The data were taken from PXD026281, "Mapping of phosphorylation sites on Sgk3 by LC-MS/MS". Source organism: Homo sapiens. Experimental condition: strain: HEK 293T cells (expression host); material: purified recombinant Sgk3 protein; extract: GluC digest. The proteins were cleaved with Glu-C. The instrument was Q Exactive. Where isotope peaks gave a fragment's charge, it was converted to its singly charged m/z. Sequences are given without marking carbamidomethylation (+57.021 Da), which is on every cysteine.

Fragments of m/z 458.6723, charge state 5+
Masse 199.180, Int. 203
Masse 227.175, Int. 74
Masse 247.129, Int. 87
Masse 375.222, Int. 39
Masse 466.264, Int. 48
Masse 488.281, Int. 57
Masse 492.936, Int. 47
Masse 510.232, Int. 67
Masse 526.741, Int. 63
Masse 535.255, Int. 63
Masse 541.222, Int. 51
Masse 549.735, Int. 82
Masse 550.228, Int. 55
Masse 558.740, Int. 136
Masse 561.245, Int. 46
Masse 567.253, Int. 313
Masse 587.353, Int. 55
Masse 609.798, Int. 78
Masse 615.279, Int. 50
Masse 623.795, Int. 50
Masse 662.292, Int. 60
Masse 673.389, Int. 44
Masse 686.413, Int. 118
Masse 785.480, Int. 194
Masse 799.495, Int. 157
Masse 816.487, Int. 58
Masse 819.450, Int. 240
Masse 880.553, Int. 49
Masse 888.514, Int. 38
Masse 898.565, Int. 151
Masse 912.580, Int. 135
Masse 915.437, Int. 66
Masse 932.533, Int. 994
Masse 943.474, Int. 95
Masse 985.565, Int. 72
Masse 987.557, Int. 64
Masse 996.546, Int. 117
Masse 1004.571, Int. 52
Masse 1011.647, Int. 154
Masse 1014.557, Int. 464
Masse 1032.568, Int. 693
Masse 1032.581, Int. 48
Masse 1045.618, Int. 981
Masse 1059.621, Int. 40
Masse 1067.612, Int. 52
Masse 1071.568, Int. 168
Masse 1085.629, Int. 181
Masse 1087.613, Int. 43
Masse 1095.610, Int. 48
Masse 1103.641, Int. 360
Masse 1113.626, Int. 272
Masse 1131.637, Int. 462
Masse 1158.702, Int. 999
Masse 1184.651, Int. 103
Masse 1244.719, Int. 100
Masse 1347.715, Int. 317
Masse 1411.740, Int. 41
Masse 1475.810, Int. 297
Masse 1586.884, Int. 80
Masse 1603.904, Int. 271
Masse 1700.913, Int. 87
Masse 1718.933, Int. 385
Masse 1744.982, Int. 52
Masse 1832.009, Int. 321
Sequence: GSSKKVKTDTVLILCRKKVE (near certain, 99%)
Mods: only the fixed ones | Monoisotopic mass: 2288.3250 Da | Precursor error: +0.1 ppm | Cleavages seen: 11 of 19 | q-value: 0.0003 | Taxon: Homo sapiens | Measured neutral mass: 2288.325 Da
Fragment assignments:
199.180,int LI-CO
227.175,int LI
247.129,y2
375.222,y3
466.264,b9 2+
488.281,b5
587.353,b6
816.487,b8
819.450,y6
932.533,y7
1004.571,a10
1014.557,b10-H2O
1032.568,b10
1045.618,y8
1103.641,a11
1113.626,b11-H2O
1131.637,b11
1158.702,y9
1244.719,b12